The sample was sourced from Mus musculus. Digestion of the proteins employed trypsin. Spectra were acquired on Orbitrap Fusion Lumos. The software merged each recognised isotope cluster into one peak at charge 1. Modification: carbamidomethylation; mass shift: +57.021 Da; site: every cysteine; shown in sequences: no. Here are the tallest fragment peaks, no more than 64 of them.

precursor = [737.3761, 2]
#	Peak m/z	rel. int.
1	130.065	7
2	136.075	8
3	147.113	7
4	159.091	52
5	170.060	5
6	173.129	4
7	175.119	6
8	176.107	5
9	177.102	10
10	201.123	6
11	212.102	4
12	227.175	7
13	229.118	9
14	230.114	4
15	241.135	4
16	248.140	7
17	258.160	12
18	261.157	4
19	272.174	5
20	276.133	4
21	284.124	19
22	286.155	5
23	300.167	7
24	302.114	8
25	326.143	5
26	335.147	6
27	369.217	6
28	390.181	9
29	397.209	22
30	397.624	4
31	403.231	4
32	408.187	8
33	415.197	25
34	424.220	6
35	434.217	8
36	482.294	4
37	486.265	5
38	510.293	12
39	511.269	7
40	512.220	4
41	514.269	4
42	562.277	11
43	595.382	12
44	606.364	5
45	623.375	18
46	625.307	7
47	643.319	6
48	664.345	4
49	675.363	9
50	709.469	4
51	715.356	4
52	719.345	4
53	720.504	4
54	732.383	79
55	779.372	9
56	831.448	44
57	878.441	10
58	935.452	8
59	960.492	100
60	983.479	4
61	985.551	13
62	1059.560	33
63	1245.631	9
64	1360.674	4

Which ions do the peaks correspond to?
175.12 is y1 +R, 335.15 is y2 +C, 434.22 is y3 +V, 562.28 is y4 +Q, 675.36 is y5 +L, 732.38 is y6 +G, 831.45 is y7 +V, 960.49 is y8 +E, 1059.56 is y9 +V, 1245.63 is y10 +W, 1360.67 is y11 +D, 229.12 is b2 +LD, 415.20 is b3 +W, 514.27 is b4 +V, 715.36 is y6-17, 201.12 is a2, 258.16 is internal-WV-28, 286.16 is internal-WV, 302.11 is internal-DW, 159.09 is W immonium

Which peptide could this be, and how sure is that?
LDWVEVGLQVCR (99%)

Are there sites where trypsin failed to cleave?
No missed cleavages.

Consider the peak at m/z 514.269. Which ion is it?
m/z 514.269: b4, the first 4 residues (LDWV), charge 1+.